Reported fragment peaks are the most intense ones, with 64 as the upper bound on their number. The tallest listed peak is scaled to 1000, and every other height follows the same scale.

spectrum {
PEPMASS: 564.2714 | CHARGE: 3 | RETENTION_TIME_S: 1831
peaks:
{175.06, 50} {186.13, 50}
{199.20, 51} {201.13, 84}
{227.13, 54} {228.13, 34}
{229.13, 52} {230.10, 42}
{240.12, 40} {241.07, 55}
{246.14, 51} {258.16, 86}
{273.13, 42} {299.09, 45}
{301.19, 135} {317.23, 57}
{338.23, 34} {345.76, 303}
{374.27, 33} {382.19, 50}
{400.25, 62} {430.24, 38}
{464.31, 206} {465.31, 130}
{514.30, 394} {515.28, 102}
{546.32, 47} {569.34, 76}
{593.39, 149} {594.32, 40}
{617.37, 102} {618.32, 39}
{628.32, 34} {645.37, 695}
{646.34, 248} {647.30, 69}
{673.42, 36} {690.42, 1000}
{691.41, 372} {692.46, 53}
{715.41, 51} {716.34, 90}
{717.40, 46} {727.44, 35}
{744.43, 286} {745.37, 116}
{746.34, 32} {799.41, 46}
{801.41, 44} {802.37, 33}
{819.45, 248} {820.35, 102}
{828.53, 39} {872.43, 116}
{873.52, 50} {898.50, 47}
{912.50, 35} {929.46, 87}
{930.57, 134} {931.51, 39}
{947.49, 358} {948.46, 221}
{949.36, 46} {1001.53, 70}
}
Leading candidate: HYVNMVQEPEFAAR, probability 99%
Elemental formula: C75H111N21O22S; Mass error: -0.6 ppm; Precursor neutral mass: 1689.792 Da; Stretches of unproven order: H1-Y2, A13-R14
Peak labels: 246.14 is y2 | 273.13 is a2 | 301.19 is b2 | 317.23 is y3 | 345.76 is y6^2 | 400.25 is b3 | 464.31 is y4 | 514.30 is b4 | 515.28 is b4 13C | 593.39 is y5 | 594.32 is y5 13C | 617.37 is a5 | 628.32 is b5-NH3 | 645.37 is b5 | 673.42 is y6-NH3 | 690.42 is y6 | 691.41 is y6 13C | 716.34 is a6 | 727.44 is b6-NH3 | 744.43 is b6 | 745.37 is b6 13C | 801.41 is y7-H2O | 819.45 is y7 | 820.35 is y7 13C | 872.43 is b7 | 873.52 is b7 13C | 929.46 is y8-H2O | 947.49 is y8 | 948.46 is y8 13C | 1001.53 is b8

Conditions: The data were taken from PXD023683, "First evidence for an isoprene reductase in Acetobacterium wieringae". Sample conditions: organism: enrichment culture (Acetobacterium wieringae and Comamonas sp.); material: cells; medium: H2/bicarbonate minimal medium; treatment: no isoprene; time: 10 days. Cleavage enzyme: trypsin. Note that the data were acquired on Orbitrap Fusion Lumos with HCD fragmentation. The fragment scans are low resolution (about ±0.5 m/z).